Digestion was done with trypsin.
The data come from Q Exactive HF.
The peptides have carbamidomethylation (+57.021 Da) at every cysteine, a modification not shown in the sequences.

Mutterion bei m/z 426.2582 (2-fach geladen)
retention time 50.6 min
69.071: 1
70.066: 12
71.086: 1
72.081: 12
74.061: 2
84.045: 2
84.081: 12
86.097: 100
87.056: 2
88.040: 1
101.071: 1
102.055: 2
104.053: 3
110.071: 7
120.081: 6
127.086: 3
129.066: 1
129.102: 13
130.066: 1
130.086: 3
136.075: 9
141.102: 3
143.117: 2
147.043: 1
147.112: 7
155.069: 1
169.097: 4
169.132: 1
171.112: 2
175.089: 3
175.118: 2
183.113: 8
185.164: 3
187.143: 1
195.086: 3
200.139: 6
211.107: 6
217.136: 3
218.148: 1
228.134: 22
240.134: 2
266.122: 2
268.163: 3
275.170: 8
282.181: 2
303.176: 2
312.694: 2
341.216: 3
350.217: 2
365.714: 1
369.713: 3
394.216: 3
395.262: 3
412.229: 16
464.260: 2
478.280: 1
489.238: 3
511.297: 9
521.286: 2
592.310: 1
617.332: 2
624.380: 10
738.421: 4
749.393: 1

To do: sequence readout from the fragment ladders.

The precursor has m/z 426.2582 and charge 2+, which gives a neutral mass of 850.502 Da.

y-ion series, C-terminus onward, starting at 19.018 (water plus a proton):
y1 147.112: +128.094 = K
y2 218.148: +71.036 = A
y3 275.170: +57.022 = G
y4 412.229: +137.059 = H
y5 511.297: +99.068 = V
y6 624.380: +113.083 = L/I
y7 738.421: +114.041 = N
From the final y ion to the full peptide (MH+): 113.09 = L/I

b series | from N-terminus | start H+ (1.007):
b2 228.134: +227.127 = tentatively A + R, or L/I + N, or Q + V, order unknown
b3 341.216: +113.082 = L/I

This spectrum was matched to LNLVHGAK, which has a computed mass of 850.502 Da. Caveat: nothing in these steps tells L from I.

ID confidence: very high, 99%
Peak assignments:
ion	m/z
Imm-V	72.08
Imm-K-NH3	84.08
Imm-L/I	86.10
Imm-N	87.06
int. GA-CO	101.07
Imm-H	110.07
int. GA	129.07
y1-H2O	129.10
y1-NH3	130.09
y1	147.11
int. HG	195.09
a2	200.14
b2-NH3	211.11
y2	218.15
b2	228.13
int. HGA	266.12
y3	275.17
y6++	312.69
b3	341.22
int. LVH	350.22
y7++	369.71
y4-H2O	394.22
y4	412.23
int. NLVH	464.26
y5	511.30
b6-NH3	617.33
y6	624.38
y7	738.42